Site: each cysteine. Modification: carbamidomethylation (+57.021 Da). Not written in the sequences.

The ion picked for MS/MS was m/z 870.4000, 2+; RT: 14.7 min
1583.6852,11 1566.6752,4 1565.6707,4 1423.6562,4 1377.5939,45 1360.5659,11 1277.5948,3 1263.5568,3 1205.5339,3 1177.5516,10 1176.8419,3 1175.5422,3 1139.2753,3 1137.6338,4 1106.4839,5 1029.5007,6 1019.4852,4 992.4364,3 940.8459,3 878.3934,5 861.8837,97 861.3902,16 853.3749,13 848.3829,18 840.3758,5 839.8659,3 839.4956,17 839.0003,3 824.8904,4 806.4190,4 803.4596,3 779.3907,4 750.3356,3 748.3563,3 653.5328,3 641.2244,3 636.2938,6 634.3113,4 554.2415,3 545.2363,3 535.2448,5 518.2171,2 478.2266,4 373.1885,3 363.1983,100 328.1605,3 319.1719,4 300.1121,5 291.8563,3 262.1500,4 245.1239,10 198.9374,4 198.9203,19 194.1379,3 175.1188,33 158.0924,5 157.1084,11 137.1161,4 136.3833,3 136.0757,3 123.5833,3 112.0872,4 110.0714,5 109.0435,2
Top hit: RCFTANQNNVGDTSR
Posterior probability: 99%
Mods: only the fixed ones; Bonds covered: 13 of 14; From protein: Probable helicase senataxin (SETX, Q7Z333); Protein's organism: Homo sapiens; Precursor neutral mass: 1738.785 Da; Order not shown by the fragments: F3-T4
Peak identities:
363.1983	y3
861.8837	parent-NH3 2+
1377.5939	b12
175.1188	y1
861.3902	parent-H2O 2+
157.1084	y1-H2O
1583.6852	y14
1360.5659	b12-NH3
245.1239	y2-NH3
1177.5516	a10
636.2938	b5
158.0924	y1-NH3
878.3934	b7
1106.4839	b9
535.2448	y5
300.1121	b2-NH3
1423.6562	y13
262.1500	y2
112.0872	immonium R-NH3
634.3113	y6
1566.6752	y14-NH3
478.2266	y4
1565.6707	b14
748.3563	y7
1205.5339	b10
992.4364	b8
750.3356	b6
1175.5422	y11
545.2363	b9-NH3 2+
328.1605	int NNV
518.2171	y5-NH3

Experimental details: The sample was taken from Homo sapiens. Protease: trypsin. Note that fragmentation was by HCD.